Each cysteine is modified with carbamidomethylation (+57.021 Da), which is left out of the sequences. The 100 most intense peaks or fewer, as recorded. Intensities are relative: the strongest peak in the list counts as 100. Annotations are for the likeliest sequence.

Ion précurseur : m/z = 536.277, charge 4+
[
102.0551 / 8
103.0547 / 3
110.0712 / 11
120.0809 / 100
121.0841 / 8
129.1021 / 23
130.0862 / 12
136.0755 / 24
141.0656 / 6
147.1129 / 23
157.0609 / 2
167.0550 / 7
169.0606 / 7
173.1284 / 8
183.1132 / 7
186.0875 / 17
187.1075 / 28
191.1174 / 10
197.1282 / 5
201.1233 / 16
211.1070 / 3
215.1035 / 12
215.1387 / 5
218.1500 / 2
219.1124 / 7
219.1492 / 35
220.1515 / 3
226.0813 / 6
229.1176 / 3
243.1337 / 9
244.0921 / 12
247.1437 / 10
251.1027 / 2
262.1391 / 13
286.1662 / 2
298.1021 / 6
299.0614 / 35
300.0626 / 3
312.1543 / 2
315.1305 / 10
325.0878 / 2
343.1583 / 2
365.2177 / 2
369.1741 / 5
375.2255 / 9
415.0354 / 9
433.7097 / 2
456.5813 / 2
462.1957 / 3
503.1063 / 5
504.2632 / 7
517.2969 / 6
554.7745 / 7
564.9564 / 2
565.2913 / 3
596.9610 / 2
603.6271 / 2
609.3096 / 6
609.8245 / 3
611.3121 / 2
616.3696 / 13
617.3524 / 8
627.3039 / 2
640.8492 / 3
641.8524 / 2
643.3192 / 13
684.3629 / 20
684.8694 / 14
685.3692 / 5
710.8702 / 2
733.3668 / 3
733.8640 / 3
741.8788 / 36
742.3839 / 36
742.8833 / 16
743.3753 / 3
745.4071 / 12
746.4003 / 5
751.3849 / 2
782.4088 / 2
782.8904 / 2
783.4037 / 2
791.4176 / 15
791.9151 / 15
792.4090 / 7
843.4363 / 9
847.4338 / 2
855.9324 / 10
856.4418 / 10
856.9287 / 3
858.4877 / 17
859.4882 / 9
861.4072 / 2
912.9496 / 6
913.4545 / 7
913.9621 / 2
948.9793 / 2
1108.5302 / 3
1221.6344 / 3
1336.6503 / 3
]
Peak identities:
y1 +K	147.1129
y2 +D	262.1391
y3 +L	375.2255
y4 +E	504.2632
y5 +I	617.3524
y7 +QI	858.4877
y10++ +HRE	640.8492
y11++ +S	684.3629
y11+++	456.5813
y12++ +N(+0.98)	741.8788
y13++ +V	791.4176
y14++ +E	855.9324
y15++ +N	912.9496
b2 +VF	247.1437
y1-H2O	129.1021
y1-NH3	130.0862
y12-NH3++	733.3668
y13-H2O++	782.4088
y13-NH3++	782.8904
y14-NH3++	847.4338
b6-NH3	643.3192
a2	219.1492
int AN	186.0875
int VN(+0.98)-CO	187.1075
int FA-CO	191.1174
int EV-CO	201.1233
int EV-H2O	211.1070
int VN(+0.98)	215.1035
int IE-CO	215.1387
int FA	219.1124
int NE-H2O	226.0813
int EV	229.1176
int IE	243.1337
int NE	244.0921
int ANE	315.1305
int NEV	343.1583
int FANE	462.1957
Imm-E	102.0551
Imm-H	110.0712
Imm-F	120.0809
Imm-F isotope	121.0841
a2 isotope	220.1515
y11++ isotope	684.8694
y11++ 2nd isotope	685.3692
y12-NH3++ isotope	733.8640
y12++ isotope	742.3839
y12++ 2nd isotope	742.8833
y13++ isotope	791.9151
y14++ isotope	856.4418
y7 isotope	859.4882
y15++ isotope	913.4545
y15++ 2nd isotope	913.9621
Candidate sequences:
  VFANEVN(+0.98)SHREQIIELDK	0.98
Molecular formula: C93H148N26O32
Explained intensity: 72%
Bonds covered: 13 of 17
Source protein: Dystonin (DST, Q03001)
Protein positions: 6640-6657
Taxon: Homo sapiens
Measured neutral mass: 2141.079 Da
Order not shown by the fragments: V1-F2, H9-E11, Q12-I13

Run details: The sample analysed here came from Homo sapiens. Experimental condition: method: Q Exactive, LC-MS/MS. Enzyme: trypsin. The data were collected using HCD fragmentation.